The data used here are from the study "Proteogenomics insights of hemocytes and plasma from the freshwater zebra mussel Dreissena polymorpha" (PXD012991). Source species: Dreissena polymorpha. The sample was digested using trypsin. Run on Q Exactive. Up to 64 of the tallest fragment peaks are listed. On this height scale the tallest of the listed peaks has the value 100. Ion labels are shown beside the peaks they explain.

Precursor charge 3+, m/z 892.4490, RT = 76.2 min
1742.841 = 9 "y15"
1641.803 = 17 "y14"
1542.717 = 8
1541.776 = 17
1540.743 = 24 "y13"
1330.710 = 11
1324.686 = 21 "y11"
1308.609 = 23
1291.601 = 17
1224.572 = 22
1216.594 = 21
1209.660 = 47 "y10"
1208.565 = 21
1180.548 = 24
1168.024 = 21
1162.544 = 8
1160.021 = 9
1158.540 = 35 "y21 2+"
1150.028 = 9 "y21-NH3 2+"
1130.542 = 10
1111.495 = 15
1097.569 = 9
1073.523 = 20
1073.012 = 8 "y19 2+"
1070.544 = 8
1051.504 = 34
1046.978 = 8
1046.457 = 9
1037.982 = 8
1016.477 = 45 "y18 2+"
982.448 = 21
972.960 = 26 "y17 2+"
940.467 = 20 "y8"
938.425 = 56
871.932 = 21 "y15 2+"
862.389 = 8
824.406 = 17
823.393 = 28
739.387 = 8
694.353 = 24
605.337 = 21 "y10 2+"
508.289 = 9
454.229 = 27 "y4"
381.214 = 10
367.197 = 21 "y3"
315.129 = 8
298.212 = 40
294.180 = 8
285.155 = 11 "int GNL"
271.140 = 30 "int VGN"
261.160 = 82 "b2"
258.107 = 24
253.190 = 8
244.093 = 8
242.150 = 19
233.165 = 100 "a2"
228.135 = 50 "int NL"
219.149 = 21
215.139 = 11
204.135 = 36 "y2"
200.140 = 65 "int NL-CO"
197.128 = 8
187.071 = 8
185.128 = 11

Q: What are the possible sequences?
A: IFVGNLSSDTTSEDIRPLFESYGK (99%)